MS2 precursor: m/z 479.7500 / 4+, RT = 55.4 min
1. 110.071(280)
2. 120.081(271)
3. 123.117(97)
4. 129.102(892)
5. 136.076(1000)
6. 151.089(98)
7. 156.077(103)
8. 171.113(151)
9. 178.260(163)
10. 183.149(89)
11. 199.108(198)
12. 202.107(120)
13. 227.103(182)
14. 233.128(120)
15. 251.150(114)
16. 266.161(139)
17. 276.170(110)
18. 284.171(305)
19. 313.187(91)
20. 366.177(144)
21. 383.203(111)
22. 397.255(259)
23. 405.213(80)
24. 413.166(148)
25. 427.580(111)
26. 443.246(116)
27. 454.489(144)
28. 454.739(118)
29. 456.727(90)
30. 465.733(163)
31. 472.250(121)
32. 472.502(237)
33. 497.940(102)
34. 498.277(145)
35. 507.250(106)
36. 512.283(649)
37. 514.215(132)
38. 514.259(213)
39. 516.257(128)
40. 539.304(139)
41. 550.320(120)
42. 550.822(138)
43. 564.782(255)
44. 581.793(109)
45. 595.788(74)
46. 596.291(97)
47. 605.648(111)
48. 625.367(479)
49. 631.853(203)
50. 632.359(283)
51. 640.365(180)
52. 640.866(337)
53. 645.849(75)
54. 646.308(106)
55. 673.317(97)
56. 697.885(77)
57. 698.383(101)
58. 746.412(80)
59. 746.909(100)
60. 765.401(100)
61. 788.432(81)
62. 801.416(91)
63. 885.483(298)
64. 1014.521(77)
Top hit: TPEGEIFKEPYLDIHK (prob. 99%)
Mods: none
Calculated mass: 1914.9727 Da
Mass error: -1.0 ppm
Matched intensity: 62%
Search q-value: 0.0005
Protein: Hedgehog-interacting protein (HHIP, Q96QV1)
Neutral mass: 1914.971 Da
Interpreted peaks:
1. 110.071(280) "immonium H"
2. 120.081(271) "immonium F"
3. 123.117(97) "?"
4. 129.102(892) "y1-18"
5. 136.076(1000) "immonium Y"
6. 151.089(98) "?"
7. 156.077(103) "?"
8. 171.113(151) "a2"
9. 178.260(163) "?"
10. 183.149(89) "?"
11. 199.108(198) "b2"
12. 202.107(120) "?"
13. 227.103(182) "PE internal"
14. 233.128(120) "?"
15. 251.150(114) "IH internal"
16. 266.161(139) "y2-18"
17. 276.170(110) "FK internal"
18. 284.171(305) "y2"
19. 313.187(91) "y5^2"
20. 366.177(144) "DIH internal"
21. 383.203(111) "?"
22. 397.255(259) "y3"
23. 405.213(80) "FKE internal"
24. 413.166(148) "PEGE internal"
25. 427.580(111) "?"
26. 443.246(116) "y7^2"
27. 454.489(144) "y15^4"
28. 454.739(118) "y15^4 iso1"
29. 456.727(90) "?"
30. 465.733(163) "?"
31. 472.250(121) "?"
32. 472.502(237) "?"
33. 497.940(102) "?"
34. 498.277(145) "?"
35. 507.250(106) "b9-18^2"
36. 512.283(649) "y4"
37. 514.215(132) "b5"
38. 514.259(213) "?"
39. 516.257(128) "b9^2"
40. 539.304(139) "?"
41. 550.320(120) "?"
42. 550.822(138) "?"
43. 564.782(255) "b10^2"
44. 581.793(109) "?"
45. 595.788(74) "?"
46. 596.291(97) "?"
47. 605.648(111) "y15^3"
48. 625.367(479) "y5"
49. 631.853(203) "?"
50. 632.359(283) "?"
51. 640.365(180) "?"
52. 640.866(337) "?"
53. 645.849(75) "?"
54. 646.308(106) "b11^2"
55. 673.317(97) "PEGEIF internal"
56. 697.885(77) "?"
57. 698.383(101) "?"
58. 746.412(80) "?"
59. 746.909(100) "?"
60. 765.401(100) "?"
61. 788.432(81) "y6"
62. 801.416(91) "?"
63. 885.483(298) "y7"
64. 1014.521(77) "y8"

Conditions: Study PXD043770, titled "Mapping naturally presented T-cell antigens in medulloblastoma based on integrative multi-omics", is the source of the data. Origin (species): Homo sapiens. Recorded for this sample: material: brain tumor tissue; clinical group: medulloblastoma; extract: HLA class II immunoprecipitation (Tü39 and L243). The peptides were measured without protease digestion. Mass spectrometer Orbitrap Fusion Lumos, fragmentation HCD.